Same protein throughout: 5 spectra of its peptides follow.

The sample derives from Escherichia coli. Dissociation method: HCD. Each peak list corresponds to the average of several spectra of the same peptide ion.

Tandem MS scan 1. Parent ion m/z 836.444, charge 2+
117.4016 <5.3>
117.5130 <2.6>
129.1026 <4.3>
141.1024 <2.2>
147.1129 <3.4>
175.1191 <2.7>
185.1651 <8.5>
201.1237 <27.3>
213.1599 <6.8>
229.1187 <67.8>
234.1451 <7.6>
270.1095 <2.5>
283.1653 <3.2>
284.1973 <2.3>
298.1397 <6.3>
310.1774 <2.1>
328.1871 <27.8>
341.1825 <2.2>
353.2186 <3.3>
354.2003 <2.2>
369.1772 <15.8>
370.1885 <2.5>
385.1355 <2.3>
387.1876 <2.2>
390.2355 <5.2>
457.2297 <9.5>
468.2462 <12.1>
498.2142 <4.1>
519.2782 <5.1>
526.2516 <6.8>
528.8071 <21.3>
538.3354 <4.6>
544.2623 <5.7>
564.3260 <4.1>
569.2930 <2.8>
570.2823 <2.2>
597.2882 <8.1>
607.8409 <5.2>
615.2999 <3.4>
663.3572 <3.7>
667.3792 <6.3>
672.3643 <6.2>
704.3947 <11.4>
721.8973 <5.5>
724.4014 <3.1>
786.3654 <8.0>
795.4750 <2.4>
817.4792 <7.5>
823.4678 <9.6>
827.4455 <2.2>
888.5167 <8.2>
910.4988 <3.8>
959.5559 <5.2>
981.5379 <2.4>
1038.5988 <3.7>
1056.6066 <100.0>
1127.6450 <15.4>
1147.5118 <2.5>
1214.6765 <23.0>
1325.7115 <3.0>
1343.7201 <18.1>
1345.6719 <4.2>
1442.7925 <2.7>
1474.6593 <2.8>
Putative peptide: DLVESAPAALK[Carboxymethyl]EGVSK
Confidence: secure, 99%
Ion assignments: y1 +K at 147.1129, y2 +S at 234.1451, y4 +GV at 390.2355, y5 +E at 519.2782, b2 +DL at 229.1187, b3 +V at 328.1871, b4 +E at 457.2297, b5 +S at 544.2623, b6 +A at 615.2999, y1-18 at 129.1026, b3-18 at 310.1774, b5-18 at 526.2516, b6-18 at 597.2882, a2 at 201.1237, parent-18^2 at 827.4455, internal PAAL at 353.2186, internal VESA at 387.1876

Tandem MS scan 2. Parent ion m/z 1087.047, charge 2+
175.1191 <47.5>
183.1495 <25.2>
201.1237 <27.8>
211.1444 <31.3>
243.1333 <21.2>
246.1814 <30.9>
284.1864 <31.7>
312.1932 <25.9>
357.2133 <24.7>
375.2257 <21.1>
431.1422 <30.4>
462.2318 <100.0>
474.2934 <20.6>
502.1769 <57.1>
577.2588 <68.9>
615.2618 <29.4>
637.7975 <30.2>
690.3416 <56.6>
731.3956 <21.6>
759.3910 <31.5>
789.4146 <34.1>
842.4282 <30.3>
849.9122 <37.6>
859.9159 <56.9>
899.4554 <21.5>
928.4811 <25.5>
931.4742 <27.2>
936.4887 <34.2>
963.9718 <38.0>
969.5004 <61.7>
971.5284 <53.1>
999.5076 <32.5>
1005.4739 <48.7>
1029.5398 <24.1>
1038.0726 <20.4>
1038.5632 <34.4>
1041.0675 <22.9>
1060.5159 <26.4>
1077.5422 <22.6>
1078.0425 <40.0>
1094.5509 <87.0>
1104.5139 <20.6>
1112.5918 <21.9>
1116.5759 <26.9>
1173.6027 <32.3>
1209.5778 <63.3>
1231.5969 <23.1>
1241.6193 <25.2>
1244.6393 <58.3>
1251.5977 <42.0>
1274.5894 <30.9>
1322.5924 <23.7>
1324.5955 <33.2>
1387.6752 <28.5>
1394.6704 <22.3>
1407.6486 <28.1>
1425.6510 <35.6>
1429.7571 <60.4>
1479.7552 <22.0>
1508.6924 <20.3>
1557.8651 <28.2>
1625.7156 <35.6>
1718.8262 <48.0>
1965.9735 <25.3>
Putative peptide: DDAEALKK[Carboxymethyl]ALEEAGAEVEVK
Confidence: secure, 99%
Ion assignments: y2 +VK at 246.1814, y3 +E at 375.2257, y4 +V at 474.2934, y7 +GAE at 731.3956, y9 +EA at 931.4742, y10 +E at 1060.5159, y11 +L at 1173.6027, y12 +A at 1244.6393, y19^2 at 1029.5398, b4 at 431.1422, b5 +A at 502.1769, b6 +L at 615.2618, y3-18 at 357.2133, b19-17^2 at 1005.4739, parent-18^2 at 1078.0425

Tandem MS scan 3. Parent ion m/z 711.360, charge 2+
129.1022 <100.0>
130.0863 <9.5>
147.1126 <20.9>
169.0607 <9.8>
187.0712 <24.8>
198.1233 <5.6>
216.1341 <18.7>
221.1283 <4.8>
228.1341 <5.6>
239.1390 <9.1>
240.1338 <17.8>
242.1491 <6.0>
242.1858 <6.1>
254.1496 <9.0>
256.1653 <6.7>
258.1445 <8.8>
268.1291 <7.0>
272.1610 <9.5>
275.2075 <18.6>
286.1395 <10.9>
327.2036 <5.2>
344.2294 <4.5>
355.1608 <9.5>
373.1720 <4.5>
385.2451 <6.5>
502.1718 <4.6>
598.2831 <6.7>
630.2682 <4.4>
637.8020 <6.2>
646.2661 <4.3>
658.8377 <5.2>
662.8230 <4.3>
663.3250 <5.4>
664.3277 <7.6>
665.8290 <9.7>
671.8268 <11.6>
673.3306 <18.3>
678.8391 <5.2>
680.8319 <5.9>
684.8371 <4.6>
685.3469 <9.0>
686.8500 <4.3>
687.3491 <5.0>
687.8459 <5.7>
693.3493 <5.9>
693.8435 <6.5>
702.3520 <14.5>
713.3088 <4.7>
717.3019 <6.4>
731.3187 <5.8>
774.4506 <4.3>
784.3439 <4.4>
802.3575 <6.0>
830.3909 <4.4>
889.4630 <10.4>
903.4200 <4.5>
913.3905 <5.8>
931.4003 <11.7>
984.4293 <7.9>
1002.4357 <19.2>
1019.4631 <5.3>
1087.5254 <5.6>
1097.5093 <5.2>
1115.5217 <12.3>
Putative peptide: EGVSKDDAEALK[Dioxidation]K
Confidence: secure, 99%
Ion assignments: y1 +K at 147.1126, b2 +EG at 187.0712, b3 +V at 286.1395, b4 +S at 373.1720, b7 +KDD at 731.3187, b8 +A at 802.3575, b9 +E at 931.4003, b10 +A at 1002.4357, b11 +L at 1115.5217, y1-18 at 129.1022, y1-17 at 130.0863, b2-18 at 169.0607, b3-18 at 268.1291, b4-18 at 355.1608, b6-18 at 598.2831, b7-18 at 713.3088, b8-18 at 784.3439, b9-18 at 913.3905, b10-18 at 984.4293, b11-18 at 1097.5093, a3 at 258.1445, a11 at 1087.5254, parent-18^2 at 702.3520

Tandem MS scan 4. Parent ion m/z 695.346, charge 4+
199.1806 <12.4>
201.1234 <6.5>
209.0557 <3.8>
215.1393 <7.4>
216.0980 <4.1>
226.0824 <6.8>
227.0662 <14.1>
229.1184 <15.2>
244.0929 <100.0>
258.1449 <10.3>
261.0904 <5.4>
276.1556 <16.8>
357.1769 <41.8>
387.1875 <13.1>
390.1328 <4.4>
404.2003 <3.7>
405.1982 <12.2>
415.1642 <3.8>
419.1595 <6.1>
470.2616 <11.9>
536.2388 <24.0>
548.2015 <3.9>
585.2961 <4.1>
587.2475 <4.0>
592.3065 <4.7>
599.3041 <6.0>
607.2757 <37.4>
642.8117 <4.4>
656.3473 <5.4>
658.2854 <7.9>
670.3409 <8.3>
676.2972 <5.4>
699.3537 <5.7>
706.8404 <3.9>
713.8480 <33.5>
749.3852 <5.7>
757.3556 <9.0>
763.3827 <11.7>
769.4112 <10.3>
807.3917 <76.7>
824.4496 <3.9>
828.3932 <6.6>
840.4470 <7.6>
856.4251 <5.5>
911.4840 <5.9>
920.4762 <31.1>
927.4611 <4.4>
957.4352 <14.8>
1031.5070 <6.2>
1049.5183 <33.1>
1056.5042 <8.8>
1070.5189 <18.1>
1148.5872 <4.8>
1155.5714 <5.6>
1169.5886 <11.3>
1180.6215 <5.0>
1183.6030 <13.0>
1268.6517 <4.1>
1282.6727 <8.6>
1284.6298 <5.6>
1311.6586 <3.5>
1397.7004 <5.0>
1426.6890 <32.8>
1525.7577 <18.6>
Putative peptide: DQIIEAVAAMS[Carbamidomethyl]VMDVVELISAMEEK
Confidence: secure, 99%
Ion assignments: y2 +EK at 276.1556, y3 +E at 405.1982, y4 +M at 536.2388, y5 +A at 607.2757, y7 +IS at 807.3917, y7^2 at 404.2003, y8 +L at 920.4762, y9 +E at 1049.5183, y10 +V at 1148.5872, b2 +DQ at 244.0929, b3 +I at 357.1769, b4 +I at 470.2616, b5 +E at 599.3041, b6 +A at 670.3409, b7 +V at 769.4112, b8 +A at 840.4470, b9 +A at 911.4840, y2-18 at 258.1449, y3-18 at 387.1875, y6-18 at 676.2972, y9-18 at 1031.5070, b2-18 at 226.0824, b2-17 at 227.0662, a2 at 216.0980, internal IS at 201.1234, internal VE at 229.1184, internal ME at 261.0904, internal MEE at 390.1328, internal SAME at 419.1595

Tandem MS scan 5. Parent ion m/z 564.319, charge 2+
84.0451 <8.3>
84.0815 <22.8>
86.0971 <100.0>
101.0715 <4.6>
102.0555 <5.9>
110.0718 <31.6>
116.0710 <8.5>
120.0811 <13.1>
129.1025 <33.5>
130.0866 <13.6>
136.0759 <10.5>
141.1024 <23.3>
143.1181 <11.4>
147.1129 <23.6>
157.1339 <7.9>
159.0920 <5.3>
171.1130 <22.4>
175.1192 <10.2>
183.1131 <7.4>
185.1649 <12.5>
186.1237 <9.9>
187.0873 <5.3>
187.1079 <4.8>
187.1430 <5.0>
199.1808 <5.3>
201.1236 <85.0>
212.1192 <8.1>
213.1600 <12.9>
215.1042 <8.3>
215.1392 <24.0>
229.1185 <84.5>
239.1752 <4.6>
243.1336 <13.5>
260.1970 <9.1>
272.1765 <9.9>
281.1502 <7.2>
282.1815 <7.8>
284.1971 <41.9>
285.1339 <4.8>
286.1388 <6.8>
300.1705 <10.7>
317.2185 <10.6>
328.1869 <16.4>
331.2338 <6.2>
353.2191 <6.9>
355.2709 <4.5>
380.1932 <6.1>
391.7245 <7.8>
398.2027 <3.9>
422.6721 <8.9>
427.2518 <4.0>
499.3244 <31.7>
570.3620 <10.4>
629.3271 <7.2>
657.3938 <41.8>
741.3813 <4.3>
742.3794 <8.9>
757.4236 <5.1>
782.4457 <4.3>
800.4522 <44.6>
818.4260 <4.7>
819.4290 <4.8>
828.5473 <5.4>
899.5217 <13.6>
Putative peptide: DLVE[Methyl]SAPAALK
Confidence: secure, 99%
Ion assignments: y1 +K at 147.1129, y2 +L at 260.1970, y3 +A at 331.2338, y5 +PA at 499.3244, y6 +A at 570.3620, y7 +S at 657.3938, y8 +E[Methyl] at 800.4522, y9 +V at 899.5217, b2 +DL at 229.1185, b3 +V at 328.1869, y1-18 at 129.1025, y1-17 at 130.0866, y8-18 at 782.4457, y8-18^2 at 391.7245, a2 at 201.1236, internal LV-28 at 185.1649, internal LV at 213.1600, internal VE[Methyl]-28 at 215.1392, internal VE[Methyl] at 243.1336, internal PAAL at 353.2191, K-17 immonium at 84.0815, L/I immonium at 86.0971

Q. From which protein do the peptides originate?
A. Large ribosomal subunit protein bL12 (rplL, P0A7K2).

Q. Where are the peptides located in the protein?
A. DQIIEAVAAMSVMDVVELISAMEEK (6-30), DLVESAPAALK (86-96), DLVESAPAALKEGVSK (86-101), EGVSKDDAEALKK (97-109), DDAEALKKALEEAGAEVEVK (102-121).

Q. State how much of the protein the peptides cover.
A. Covered: 61 of 121 residues = 50%.